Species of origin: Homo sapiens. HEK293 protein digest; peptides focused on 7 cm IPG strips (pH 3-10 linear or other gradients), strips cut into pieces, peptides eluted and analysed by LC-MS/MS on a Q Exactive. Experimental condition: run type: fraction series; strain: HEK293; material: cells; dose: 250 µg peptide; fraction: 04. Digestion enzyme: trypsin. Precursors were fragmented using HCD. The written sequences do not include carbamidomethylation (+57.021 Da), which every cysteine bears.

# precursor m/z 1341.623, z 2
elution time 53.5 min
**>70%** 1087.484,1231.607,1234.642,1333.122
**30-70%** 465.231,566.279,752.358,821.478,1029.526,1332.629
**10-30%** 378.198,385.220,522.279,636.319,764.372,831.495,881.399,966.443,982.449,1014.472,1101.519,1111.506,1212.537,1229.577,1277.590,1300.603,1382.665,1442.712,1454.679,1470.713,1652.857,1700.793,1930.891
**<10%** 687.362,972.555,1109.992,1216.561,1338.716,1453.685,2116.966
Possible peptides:
* RVEHNQSYSQAGITETEWTSGSSK (near certain, 99%)
Elemental formula: C112H172N34O43
Share of listed intensity explained: 51%
Backbone bonds with an ion: 16 of 23
Taxon: Homo sapiens
Order not fixed by the main ion series: R1-E3, S7-Y8, G12-I13, G21-K24
Explained peaks: 378.198 y4 | 465.231 y5 +S | 566.279 y6 +T | 752.358 y7 +W | 881.399 y8 +E | 982.449 y9 +T | 1111.506 y10 +E | 1212.537 y11 +T | 1453.685 y14 +AGI | 385.220 b3 +RVE | 522.279 b4 +H | 636.319 b5 +N | 764.372 b6 +Q | 1014.472 b8 +SY | 1101.519 b9 +S | 1229.577 b10 +Q | 1300.603 b11 +A | 1470.713 b13 +GI | 1700.793 b15 +TE | 1930.891 b17 +TE | 2116.966 b18 +W | 1442.712 a13 | 1332.629 parent-18^2 | 1333.122 parent-17^2 | 1454.679 y14 M+1